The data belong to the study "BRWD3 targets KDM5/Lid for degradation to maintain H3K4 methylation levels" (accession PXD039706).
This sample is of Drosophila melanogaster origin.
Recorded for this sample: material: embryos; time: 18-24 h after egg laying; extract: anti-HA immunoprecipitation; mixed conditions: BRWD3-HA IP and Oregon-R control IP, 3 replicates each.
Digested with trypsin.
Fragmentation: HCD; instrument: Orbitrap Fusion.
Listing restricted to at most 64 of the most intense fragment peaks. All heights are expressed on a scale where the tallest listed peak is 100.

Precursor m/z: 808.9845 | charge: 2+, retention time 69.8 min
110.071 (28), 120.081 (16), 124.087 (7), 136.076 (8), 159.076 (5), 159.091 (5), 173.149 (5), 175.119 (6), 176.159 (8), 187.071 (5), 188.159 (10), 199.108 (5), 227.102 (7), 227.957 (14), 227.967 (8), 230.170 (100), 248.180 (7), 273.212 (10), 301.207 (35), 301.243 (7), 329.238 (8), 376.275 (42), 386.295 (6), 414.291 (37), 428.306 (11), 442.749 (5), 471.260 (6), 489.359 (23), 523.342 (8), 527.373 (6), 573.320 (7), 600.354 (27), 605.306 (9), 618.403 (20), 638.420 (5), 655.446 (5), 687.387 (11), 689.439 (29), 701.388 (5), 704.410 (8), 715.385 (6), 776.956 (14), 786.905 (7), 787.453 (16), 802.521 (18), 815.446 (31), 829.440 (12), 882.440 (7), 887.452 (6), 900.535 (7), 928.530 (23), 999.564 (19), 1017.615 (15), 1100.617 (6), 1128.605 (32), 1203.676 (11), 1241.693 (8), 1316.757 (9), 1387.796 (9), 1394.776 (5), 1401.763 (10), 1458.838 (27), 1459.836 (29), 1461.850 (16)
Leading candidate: (+229.16)-ALE(+57.02)SQLAELK(+229.16)
Certainty: 0.90
Mods: a TMT 6/10/11-plex tag on the N-terminus, carbamidomethylation on E3 and a TMT 6/10/11-plex tag on K10; Matched intensity: 58%; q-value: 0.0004; Measured neutral mass: 1615.954 Da; Residues whose order the peaks leave open: none
Interpreted peaks:
  230.17 whole tag
  273.21 a1
  301.21 b1
  376.28 y1
  386.30 a2
  414.29 b2
  489.36 y2
  600.35 b3
  618.40 y3
  687.39 b4
  689.44 y4
  787.45 a5
  802.52 y5
  815.45 b5
  900.54 a6
  928.53 b6
  999.56 b7
  1017.62 y7
  1100.62 a8
  1128.61 b8
  1203.68 y8
  1241.69 b9
  1316.76 y9